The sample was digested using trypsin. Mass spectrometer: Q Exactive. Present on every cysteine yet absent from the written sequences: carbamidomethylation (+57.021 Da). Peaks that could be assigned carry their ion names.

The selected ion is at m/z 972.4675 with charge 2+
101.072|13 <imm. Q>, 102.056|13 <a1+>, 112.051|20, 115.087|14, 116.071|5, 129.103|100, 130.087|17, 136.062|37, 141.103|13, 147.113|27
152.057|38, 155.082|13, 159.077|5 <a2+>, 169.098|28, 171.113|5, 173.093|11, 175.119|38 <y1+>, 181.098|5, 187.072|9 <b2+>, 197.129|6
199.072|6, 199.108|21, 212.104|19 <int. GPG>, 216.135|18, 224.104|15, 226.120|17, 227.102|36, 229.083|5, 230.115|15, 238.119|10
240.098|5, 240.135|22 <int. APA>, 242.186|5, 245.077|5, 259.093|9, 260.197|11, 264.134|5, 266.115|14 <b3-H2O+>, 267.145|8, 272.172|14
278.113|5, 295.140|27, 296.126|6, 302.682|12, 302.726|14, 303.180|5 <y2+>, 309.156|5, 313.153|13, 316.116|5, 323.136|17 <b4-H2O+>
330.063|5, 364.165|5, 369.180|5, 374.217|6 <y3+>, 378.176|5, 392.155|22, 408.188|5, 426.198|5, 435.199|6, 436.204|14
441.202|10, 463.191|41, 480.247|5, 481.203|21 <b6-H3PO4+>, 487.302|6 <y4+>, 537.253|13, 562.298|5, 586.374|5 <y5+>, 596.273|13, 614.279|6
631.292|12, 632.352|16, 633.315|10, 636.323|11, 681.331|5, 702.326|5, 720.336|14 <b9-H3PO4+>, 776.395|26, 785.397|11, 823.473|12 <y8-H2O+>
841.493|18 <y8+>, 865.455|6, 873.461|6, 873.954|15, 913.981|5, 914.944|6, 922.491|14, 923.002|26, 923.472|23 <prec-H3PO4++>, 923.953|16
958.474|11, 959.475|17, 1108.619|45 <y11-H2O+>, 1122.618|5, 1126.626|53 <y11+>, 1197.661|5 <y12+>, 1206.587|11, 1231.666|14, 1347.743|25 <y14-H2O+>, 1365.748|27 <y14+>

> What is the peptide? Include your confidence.
EGPGS[Phospho]APAAPSTPASVIAQR
Chance of being right: 98%
Other candidates: -

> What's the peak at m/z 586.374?
The peak at m/z 586.374 is assigned to y5+, which represents the last 5 residues (VIAQR), charge 1+.

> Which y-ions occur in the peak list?
y1, y2, y3, y4, y5, y8, y11, y12 and y14.

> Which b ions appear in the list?
b2.

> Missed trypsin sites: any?
Count: 0.